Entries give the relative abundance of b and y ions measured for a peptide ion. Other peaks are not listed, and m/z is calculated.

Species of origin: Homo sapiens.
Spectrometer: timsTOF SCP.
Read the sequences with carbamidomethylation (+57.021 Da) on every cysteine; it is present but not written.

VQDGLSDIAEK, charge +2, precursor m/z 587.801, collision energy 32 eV
1075.527,34% y10
947.468,68% y9
899.447,100% b9
832.441,64% y8
775.420,78% y7
715.326,26% b7
662.336,42% y6
575.304,62% y5
513.267,96% b5
460.277,67% y4
400.183,60% b4
347.193,100% y3
343.161,77% b3
276.155,65% y2
228.134,81% b2

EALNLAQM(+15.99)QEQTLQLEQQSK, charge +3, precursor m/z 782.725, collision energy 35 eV
973.531,50% y8
903.439,84% y15++
887.429,68% b8
860.447,47% y7
732.389,58% y6
619.305,96% y5
612.335,100% b6
541.298,42% b5
428.214,98% b4

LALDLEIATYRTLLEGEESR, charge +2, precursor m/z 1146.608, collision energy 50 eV
1259.699,59% b11
1033.516,62% y9
768.450,76% b7
655.366,88% b6
577.258,100% y5
262.151,83% y2

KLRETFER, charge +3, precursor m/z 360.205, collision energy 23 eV
837.421,8% y6
681.320,8% y5
552.278,20% y4
475.756,100% y7++
451.230,13% y3
419.214,11% y6++
304.162,4% y2

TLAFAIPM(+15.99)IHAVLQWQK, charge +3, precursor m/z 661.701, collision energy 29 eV
884.982,45% y15++
849.463,66% y14++
775.929,100% y13++
740.411,52% y12++
702.393,32% y5
683.869,55% y11++
589.309,53% y4
504.282,49% b5
286.176,68% b3

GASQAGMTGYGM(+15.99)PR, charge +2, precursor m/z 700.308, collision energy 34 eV
1128.445,8% b12
1056.460,39% y10
985.423,98% y9
928.402,72% y8
924.388,70% b10
797.361,64% y7
761.325,39% b9
704.303,53% b8
696.313,58% y6
639.292,67% y5
603.255,48% b7
476.229,52% y4
472.215,46% b6
415.194,71% b5
344.156,100% b4
272.172,92% y2
216.098,86% b3

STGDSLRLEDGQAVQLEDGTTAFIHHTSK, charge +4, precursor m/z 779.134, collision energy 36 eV
1321.638,7% b25++
1131.528,19% b11
959.479,44% b9
842.918,7% y15++
779.379,50% b15++
778.889,64% y14++
722.347,90% y13++
715.350,67% b14++
657.826,61% y12++
630.297,100% b12++
609.310,53% y5
566.267,86% b11++
448.167,88% b5
335.193,43% y3

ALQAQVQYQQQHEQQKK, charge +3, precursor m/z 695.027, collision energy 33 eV
949.977,48% y15++
885.948,56% y14++
850.429,30% y13++
797.426,49% y6
786.400,64% y12++
736.866,34% y11++
672.836,86% y10++
611.351,39% b6
531.325,42% y4
512.283,50% b5
403.266,55% y3
384.224,57% b4
313.187,100% b3

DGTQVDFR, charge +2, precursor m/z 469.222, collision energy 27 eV
822.410,42% y7
765.389,70% y6
664.341,65% y5
536.283,92% y4
437.214,98% y3
402.162,38% b4
322.187,34% y2
274.103,100% b3

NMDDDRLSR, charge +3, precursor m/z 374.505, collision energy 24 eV
504.232,63% y8++
438.712,100% y7++
381.199,66% y6++
375.235,41% y3
323.685,64% y5++
266.172,65% y4++
262.151,29% y2

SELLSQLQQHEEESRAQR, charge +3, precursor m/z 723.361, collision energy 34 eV
1041.022,20% y17++
976.501,45% y16++
919.959,33% y15++
863.417,100% y14++
819.901,58% y13++
819.884,77% b14++
755.871,36% y12++
699.329,37% y11++
658.341,28% b6
635.300,49% y10++
571.271,67% y9++
530.282,29% b5
502.741,37% y8++
443.250,25% b4
373.699,30% y6++
330.166,57% b3
309.178,37% y5++
217.082,32% b2